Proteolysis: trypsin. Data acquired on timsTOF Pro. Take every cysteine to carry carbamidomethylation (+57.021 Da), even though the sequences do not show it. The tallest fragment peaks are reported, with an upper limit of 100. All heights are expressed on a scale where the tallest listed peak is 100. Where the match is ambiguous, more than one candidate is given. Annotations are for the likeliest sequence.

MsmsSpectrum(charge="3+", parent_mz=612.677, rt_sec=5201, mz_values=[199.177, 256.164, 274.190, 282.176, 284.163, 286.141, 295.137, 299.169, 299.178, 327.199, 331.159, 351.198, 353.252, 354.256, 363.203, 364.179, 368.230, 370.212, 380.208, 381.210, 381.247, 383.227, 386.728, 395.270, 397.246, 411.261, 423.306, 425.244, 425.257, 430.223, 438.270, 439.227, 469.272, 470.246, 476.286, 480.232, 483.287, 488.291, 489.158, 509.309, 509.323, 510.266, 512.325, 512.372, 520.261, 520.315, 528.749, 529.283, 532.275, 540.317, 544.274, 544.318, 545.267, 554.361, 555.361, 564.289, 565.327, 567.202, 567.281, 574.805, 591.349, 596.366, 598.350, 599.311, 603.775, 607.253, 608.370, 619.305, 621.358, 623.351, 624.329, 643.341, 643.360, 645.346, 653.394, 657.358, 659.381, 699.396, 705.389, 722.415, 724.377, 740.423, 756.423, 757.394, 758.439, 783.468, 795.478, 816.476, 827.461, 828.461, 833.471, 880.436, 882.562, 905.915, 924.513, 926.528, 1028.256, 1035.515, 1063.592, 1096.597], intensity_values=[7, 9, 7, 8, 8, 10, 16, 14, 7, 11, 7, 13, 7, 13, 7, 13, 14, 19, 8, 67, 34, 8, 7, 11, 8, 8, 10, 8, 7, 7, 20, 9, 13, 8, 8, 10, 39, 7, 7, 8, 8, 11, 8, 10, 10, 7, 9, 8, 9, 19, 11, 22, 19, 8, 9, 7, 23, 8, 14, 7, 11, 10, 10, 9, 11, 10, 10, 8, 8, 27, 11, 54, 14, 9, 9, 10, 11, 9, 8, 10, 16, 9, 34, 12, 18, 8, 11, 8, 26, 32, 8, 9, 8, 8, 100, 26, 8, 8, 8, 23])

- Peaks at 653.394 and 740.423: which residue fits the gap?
  A gap of 87.029 fits serine (S), residue mass 87.032.

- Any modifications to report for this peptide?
  Negative.

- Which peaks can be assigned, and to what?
  y3 +SFK (381.210), y4 +Y (544.274), y5 +V (643.341), y6 +I (756.423), y7 +A (827.461), y8 +P (924.513), y10 +AT (1096.597), b3 +AAL (256.164), b5 +NL (483.287), b7 +VA (653.394), b8 +S (740.423), y3-H2O (363.203), b6-NH3 (565.327), b8-H2O (722.415), int ALN (299.169), int NLV (327.199), int ASAT (331.159), int PAIV (381.247), int TPAI (383.227)

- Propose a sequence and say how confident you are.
  1) AALNLVASATPAIVYSFK | 0.99